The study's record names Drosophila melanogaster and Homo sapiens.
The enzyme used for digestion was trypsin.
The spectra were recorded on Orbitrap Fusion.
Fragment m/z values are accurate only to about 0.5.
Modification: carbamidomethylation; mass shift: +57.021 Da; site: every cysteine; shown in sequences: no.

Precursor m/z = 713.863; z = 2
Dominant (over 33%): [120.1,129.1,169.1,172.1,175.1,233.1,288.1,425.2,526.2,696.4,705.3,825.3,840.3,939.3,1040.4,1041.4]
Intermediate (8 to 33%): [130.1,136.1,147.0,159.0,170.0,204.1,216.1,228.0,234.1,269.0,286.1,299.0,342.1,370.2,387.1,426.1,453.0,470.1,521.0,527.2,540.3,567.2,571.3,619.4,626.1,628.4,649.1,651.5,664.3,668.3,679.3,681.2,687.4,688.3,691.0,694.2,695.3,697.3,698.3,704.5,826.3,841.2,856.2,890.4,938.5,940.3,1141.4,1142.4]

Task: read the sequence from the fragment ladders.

Neutral precursor mass: 1425.711 Da, from m/z 713.863 at charge 2+.

With water plus a proton (19.018) as the starting point, the y ladder from the C-terminus reads:
y1 175.1: +156.1 = R
y2 288.1: +113.0 = L/I
y3 425.2: +137.1 = H
y4 526.2: +101.0 = T
y6 825.3: +299.1 = perhaps L/I + W (order unknown)
y7 939.3: +114.0 = N
y8 1040.4: +101.1 = T
y9 1141.4: +101.0 = T
The last y ion falls 285.3 short of MH+, which corresponds to perhaps E + R, or V + W (order unknown)

The b-ion series, read from the N-terminus, with a start of 1.007 (one proton):
b2 172.1: +171.1 = perhaps G + N (order unknown)
b3 286.1: +114.0 = N
b4 387.1: +101.0 = T

So far the sequence reads {171.1}NTTN{299.1}THLR, with masses in place of the unread parts. Mass does not tell L from I, so L stands for either.

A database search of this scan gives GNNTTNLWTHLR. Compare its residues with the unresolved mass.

171.1: GN, 171.064 by calculation
299.1: LW, 299.163 by calculation
Calculated mass 1425.711 Da; observed 1425.711 Da.

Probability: 99%
Labelled peaks: 175.1 -> y1 | 288.1 -> y2 | 425.2 -> y3 | 526.2 -> y4 | 825.3 -> y6 | 939.3 -> y7 | 1040.4 -> y8 | 521.0 -> y8 2+ | 1141.4 -> y9 | 571.3 -> y9 2+ | 628.4 -> y10 2+ | 172.1 -> b2 | 286.1 -> b3 | 387.1 -> b4 | 694.2 -> y5-H2O | 269.0 -> b3-NH3 | 370.2 -> b4-NH3 | 470.1 -> b5-H2O or y7 2+ | 704.5 -> parent-H2O 2+ | 159.0 -> imm. W | 426.1 -> y3 M+1 | 527.2 -> y4 M+1 | 826.3 -> y6 M+1 | 940.3 -> y7 M+1 | 1041.4 -> y8 M+1 | 1142.4 -> y9 M+1